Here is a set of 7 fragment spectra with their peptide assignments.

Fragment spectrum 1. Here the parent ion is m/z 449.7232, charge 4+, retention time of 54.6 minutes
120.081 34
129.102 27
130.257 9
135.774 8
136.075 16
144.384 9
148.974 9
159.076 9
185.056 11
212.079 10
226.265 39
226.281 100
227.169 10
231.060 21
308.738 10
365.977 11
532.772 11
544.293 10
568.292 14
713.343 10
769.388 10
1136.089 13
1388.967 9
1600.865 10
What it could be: {"DDASKPVHLTAFM(ox)GYK": "90%"}
Formula: C80H122N20O25S; Calculated monoisotopic mass: 1794.8611 Da
Explained peaks:
* 120.081 = immonium F
* 129.102 = y1-H2O
* 136.075 = immonium Y
* 231.060 = b2
* 532.772 = b10 2+
* 568.292 = b11 2+
* 713.343 = b7
* 769.388 = y7-CH4SO

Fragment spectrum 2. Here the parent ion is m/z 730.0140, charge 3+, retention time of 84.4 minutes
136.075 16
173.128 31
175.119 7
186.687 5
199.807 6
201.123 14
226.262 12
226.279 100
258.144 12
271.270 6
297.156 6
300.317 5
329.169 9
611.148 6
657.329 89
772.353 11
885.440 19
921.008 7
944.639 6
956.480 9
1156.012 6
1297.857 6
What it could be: {"SLGYAYVNYNSALDPQAADR": "90%"}
Formula: C96H142N26O33; Calculated monoisotopic mass: 2187.0233 Da
Explained peaks:
* 136.075 = immonium Y
* 173.128 = a2
* 175.119 = y1
* 201.123 = b2
* 258.144 = b3
* 297.156 = PQA internal
* 329.169 = y6 2+
* 657.329 = y6
* 772.353 = y7
* 885.440 = y8
* 956.480 = y9

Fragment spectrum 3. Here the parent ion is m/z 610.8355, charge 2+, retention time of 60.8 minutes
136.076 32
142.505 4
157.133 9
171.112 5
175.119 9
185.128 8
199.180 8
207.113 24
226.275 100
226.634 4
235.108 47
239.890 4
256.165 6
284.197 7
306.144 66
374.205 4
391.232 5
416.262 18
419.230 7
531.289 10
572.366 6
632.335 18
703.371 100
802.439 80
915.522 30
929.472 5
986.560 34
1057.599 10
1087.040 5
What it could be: {"YAALVATDVAAR": "99%"}
Formula: C54H89N15O17; Calculated monoisotopic mass: 1219.6561 Da
Explained peaks:
* 136.076 = immonium Y
* 157.133 = AL-CO internal
* 171.112 = VA internal
* 175.119 = y1
* 185.128 = AL internal
* 207.113 = a2
* 235.108 = b2
* 256.165 = AAL internal
* 284.197 = ALV internal
* 306.144 = b3
* 391.232 = a4
* 416.262 = y4
* 419.230 = b4
* 531.289 = y5
* 632.335 = y6
* 703.371 = y7
* 802.439 = y8
* 915.522 = y9
* 986.560 = y10
* 1057.599 = y11

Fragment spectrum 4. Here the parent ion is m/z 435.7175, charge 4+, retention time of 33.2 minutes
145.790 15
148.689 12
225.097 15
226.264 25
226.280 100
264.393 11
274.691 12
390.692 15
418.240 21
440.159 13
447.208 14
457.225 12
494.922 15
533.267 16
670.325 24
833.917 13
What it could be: {"QELSHALYQHDAATR": "90%"}
Formula: C74H114N24O25; Calculated monoisotopic mass: 1738.8387 Da
Explained peaks:
* 390.692 = y7-H2O 2+
* 418.240 = y4
* 457.225 = y12 3+
* 494.922 = y13 3+
* 533.267 = y5
* 670.325 = y6

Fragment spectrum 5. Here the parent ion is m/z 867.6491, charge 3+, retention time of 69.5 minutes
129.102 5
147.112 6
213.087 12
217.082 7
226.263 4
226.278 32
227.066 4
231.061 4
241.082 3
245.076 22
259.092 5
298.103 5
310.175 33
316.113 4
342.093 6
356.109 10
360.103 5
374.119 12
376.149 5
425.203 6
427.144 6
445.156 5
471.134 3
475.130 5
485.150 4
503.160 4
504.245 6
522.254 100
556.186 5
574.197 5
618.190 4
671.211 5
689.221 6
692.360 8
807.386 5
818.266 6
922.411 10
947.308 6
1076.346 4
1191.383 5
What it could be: {"EADEEDEEEDEDDEDDGIPDYK": "95%"}
Formula: C103H145N23O56; Calculated monoisotopic mass: 2599.9206 Da
Explained peaks:
* 129.102 = y1-H2O
* 147.112 = y1
* 213.087 = PD internal
* 217.082 = DE-CO internal
* 227.066 = DE-H2O internal
* 231.061 = DD internal
* 241.082 = EE-H2O internal
* 245.076 = DE internal
* 259.092 = EE internal
* 298.103 = b3-H2O
* 310.175 = y2
* 316.113 = b3
* 342.093 = DED-H2O internal
* 356.109 = DEE-H2O internal
* 360.103 = DED internal
* 374.119 = DEE internal
* 376.149 = PDY internal
* 425.203 = y3
* 427.144 = b4-H2O
* 445.156 = b4
* 475.130 = DEDD internal
* 503.160 = EEDE internal
* 504.245 = y4-H2O
* 522.254 = y4
* 556.186 = b5-H2O
* 574.197 = b5
* 671.211 = b6-H2O
* 689.221 = b6
* 692.360 = y6
* 807.386 = y7
* 818.266 = b7
* 922.411 = y8
* 947.308 = b8
* 1076.346 = b9
* 1191.383 = b10

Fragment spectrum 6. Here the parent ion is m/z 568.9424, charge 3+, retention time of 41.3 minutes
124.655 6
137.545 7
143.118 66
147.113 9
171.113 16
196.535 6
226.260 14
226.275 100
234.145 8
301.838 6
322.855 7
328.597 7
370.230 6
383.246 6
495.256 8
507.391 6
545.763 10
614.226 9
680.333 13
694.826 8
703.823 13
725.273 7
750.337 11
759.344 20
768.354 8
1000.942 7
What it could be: {"GIQGATSHC(cam)LGQNFSK": "90%"}
Formula: C71H113N23O24S; Calculated monoisotopic mass: 1703.8050 Da
Explained peaks:
* 143.118 = a2
* 147.113 = y1
* 171.113 = b2
* 234.145 = y2
* 495.256 = y4
* 545.763 = y9 2+
* 680.333 = y6
* 694.826 = y13-H2O 2+
* 703.823 = y13 2+
* 759.344 = y14-NH3 2+

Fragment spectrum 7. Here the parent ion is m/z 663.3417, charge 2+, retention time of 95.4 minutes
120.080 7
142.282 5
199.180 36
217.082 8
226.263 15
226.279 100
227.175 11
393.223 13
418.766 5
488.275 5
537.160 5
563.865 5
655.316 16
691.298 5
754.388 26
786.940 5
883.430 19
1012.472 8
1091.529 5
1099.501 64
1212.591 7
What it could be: {"LLSEEVFDFAR": "99%"}
Formula: C61H92N14O19; Calculated monoisotopic mass: 1324.6663 Da
Explained peaks:
* 120.080 = immonium F
* 199.180 = a2
* 217.082 = SE internal
* 227.175 = b2
* 393.223 = y3
* 655.316 = y5
* 754.388 = y6
* 883.430 = y7
* 1012.472 = y8
* 1099.501 = y9
* 1212.591 = y10

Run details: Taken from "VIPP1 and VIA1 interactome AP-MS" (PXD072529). The study covers Synechocystis sp. PCC 6803 and Chlamydomonas reinhardtii. Sample conditions: extract: co-immunoprecipitation eluate, in-gel trypsin digest. Peptides were generated by digestion with trypsin. Precursors were fragmented using HCD.